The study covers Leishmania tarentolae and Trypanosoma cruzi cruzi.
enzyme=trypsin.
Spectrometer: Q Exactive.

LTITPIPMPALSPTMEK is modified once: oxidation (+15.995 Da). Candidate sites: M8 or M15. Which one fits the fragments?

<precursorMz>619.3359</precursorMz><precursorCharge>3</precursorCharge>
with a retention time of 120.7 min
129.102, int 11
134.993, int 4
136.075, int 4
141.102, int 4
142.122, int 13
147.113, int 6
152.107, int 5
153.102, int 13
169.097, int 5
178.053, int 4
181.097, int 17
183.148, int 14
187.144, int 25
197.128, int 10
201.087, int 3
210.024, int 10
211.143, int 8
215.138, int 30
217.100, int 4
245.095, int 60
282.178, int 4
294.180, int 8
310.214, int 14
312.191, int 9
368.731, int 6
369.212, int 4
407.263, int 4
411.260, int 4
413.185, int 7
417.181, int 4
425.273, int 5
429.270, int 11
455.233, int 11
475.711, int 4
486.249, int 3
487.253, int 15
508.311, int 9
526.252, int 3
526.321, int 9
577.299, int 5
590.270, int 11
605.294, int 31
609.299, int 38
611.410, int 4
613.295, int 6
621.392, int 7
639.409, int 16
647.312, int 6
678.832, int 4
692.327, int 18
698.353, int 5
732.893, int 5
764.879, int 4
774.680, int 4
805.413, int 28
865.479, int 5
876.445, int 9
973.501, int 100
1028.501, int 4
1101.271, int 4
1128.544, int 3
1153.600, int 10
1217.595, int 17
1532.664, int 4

LTITPIPM(+15.99)PALSPTMEK, modified at M8. y5 at 605.294, y7 at 805.413 and y9 at 973.501 can be explained by M8 but not by M15.

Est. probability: 0.99
Fragment annotation:
973.501 → y9
245.095 → internal PM(+15.99)
609.299 → y11^2
605.294 → y5
215.138 → b2
805.413 → y7
187.144 → a2
692.327 → y6
1217.595 → y11
639.409 → b6
487.253 → y9^2
183.148 → internal PI-CO
310.214 → b3-H2O
429.270 → b4
129.102 → y1-H2O
455.233 → internal PIPM(+15.99)
197.128 → b2-H2O
876.445 → y8
312.191 → internal ITP
526.321 → b5
508.311 → b5-H2O
294.180 → internal ITP-H2O
211.143 → internal PI
621.392 → b6-H2O
413.185 → internal PM(+15.99)PA
147.113 → y1
732.893 → y14-CH4SO^2
577.299 → y11-CH4SO^2
425.273 → internal ITPI
865.479 → b8-H2O
169.097 → internal PA
764.879 → y14^2
411.260 → b4-H2O
141.102 → internal PA-CO
417.181 → internal SPTM
369.212 → internal PALS
611.410 → a6
282.178 → internal PAL
217.100 → internal PM(+15.99)-CO